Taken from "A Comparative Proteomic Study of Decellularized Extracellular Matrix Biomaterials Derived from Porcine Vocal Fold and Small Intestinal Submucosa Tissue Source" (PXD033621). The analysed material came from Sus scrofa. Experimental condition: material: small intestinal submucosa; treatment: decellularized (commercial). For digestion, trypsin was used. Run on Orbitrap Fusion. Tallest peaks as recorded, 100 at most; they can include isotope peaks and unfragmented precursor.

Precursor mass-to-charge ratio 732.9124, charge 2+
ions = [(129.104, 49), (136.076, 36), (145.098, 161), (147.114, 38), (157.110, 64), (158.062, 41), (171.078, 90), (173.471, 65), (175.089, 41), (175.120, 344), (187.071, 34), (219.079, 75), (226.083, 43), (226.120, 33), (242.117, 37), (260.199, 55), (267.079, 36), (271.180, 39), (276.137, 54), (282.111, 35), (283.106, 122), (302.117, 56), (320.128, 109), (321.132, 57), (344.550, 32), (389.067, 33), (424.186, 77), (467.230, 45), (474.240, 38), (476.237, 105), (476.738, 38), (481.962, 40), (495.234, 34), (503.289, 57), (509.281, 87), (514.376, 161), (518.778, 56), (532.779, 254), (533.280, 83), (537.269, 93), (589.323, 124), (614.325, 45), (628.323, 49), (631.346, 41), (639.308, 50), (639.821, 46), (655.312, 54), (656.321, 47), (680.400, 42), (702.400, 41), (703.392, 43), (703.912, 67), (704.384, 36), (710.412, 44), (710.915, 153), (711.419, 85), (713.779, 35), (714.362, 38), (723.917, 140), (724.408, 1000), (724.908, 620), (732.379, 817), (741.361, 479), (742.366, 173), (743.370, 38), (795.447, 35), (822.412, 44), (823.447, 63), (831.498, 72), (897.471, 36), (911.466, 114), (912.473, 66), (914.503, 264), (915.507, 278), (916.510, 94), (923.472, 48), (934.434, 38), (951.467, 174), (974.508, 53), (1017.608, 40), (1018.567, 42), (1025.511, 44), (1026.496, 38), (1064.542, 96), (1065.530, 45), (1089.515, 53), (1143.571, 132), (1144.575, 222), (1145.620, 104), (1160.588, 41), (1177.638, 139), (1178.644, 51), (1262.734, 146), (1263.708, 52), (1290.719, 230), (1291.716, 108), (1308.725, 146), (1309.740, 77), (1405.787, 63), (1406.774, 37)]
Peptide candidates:
- RYQK[Carboxymethyl]STELLIR [moderate, 75%]
Matched peaks:
Y immonium	136.08
y1-H2O	157.11
y1	175.12
y2-NH3	271.18
b7-H2O++	467.23
b7++	476.24
b7++ M+1	476.74
y4	514.38
b8++	532.78
b8++ M+1	533.28
b9++	589.32
precursor-H2O++	723.92
precursor-NH3++	724.41
precursor-NH3++ M+1	724.91
b6	822.41
y7	831.50
a7	923.47
b7-NH3	934.43
b7	951.47
y8	1017.61
b8	1064.54
b9-NH3	1160.59
b9	1177.64
b9 M+1	1178.64
b10	1290.72
b10 M+1	1291.72
y10	1308.73